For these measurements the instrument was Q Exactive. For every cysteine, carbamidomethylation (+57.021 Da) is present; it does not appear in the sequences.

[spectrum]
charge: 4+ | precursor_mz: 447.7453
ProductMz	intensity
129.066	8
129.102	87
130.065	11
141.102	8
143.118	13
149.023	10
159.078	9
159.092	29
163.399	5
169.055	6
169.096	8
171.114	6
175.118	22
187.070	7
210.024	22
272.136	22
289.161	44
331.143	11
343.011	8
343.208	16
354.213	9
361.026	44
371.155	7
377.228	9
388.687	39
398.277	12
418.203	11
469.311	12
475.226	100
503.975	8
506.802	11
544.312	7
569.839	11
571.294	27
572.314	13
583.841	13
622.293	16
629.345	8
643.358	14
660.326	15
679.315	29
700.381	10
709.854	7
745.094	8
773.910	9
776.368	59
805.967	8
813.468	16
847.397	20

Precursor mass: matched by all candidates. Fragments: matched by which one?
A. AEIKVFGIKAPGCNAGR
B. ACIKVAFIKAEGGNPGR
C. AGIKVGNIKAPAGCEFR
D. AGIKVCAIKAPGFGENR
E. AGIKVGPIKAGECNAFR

Chosen: D (AGIKVCAIKAPGFGENR).

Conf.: 99%
Peak identities: 175.118 is y1 +R; 289.161 is y2 +N; 418.203 is y3 +E; 475.226 is y4 +G; 622.293 is y5 +F; 679.315 is y6 +G; 776.368 is y7 +P; 388.687 is y7^2; 847.397 is y8 +A; 660.326 is y12^2; 709.854 is y13^2 +V; 773.910 is y14^2 +K; 129.066 is b2 +AG; 469.311 is b5 +IKV; 629.345 is b6 +C; 700.381 is b7 +A; 813.468 is b8 +I; 506.802 is b10^2 +KA; 583.841 is b12^2 +PG; 272.136 is y2-17; 141.102 is int(AP-28); 143.118 is int(GI-28); 159.078 is int(GE-28); 169.096 is int(AP); 171.114 is int(GI); 187.070 is int(GE); 331.143 is int(VCA); 354.213 is int(KAPG); 398.277 is int(GIKV)